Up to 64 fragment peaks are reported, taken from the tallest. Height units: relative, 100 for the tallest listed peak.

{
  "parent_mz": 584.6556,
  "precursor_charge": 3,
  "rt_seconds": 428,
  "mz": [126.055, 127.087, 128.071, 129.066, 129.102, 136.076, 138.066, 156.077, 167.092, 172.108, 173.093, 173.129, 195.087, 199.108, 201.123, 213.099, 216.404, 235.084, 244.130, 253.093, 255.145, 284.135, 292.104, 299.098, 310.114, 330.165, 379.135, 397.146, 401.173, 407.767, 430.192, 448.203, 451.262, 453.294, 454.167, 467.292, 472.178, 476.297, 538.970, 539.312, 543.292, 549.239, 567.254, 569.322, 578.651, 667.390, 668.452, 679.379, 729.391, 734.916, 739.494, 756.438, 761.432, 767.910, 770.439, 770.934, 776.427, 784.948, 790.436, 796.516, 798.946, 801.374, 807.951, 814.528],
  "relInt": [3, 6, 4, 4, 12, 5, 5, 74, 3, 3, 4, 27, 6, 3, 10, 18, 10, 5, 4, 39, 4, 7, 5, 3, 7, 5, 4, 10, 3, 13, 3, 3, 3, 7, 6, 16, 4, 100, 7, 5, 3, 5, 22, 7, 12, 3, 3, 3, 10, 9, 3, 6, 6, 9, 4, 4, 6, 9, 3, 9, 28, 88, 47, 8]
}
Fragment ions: 156.08 (y1 +H), 213.10 (y2 +G), 284.14 (y3 +A), 667.39 (y7), 476.30 (y9²⁺ +KR), 776.43 (y14²⁺), 201.12 (b2 +SI), 801.37 (b7), 543.29 (b9²⁺ +KR), 734.92 (b13²⁺), 770.44 (b14²⁺ +A), 798.95 (b15²⁺ +G), 138.07 (y1-H2O), 195.09 (y2-H2O), 767.91 (y14-NH3²⁺), 761.43 (b14-H2O²⁺), 790.44 (b15-NH3²⁺), 173.13 (a2), 578.65 (parent-H2O³⁺), 129.07 (internal AG), 244.13 (internal DK), 770.93 (b14²⁺ isotope)
Matches:
1. SIAEERDKRLAAKAGH, probability 0.85
Modifications: none
Monoisotopic mass: 1750.9438 Da
Precursor error: +0.7 ppm
Share of listed intensity explained: 56%
Bond coverage: 6 of 15
Protein match: 40S ribosomal protein S4 (HERILL_LOCUS3887, A0A7R8UH42)
Residues: 247-262
Taxon: Hermetia illucens
Observed mass: 1750.945 Da
Stretches of unproven order: S1-I2, A3-D7, K8-R9, L10-K13

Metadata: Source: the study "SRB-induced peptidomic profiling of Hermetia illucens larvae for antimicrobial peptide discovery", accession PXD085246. Sample organism: Hermetia illucens. The sample: material: whole larvae; time: fifth-instar larvae, 24 h after challenge; treatment: untreated control; extract: 8 M urea lysate, ultrafiltration filtrate (peptides). Digestion: none; peptides measured without protease treatment. Fragmentation: HCD; instrument: Q Exactive HF-X.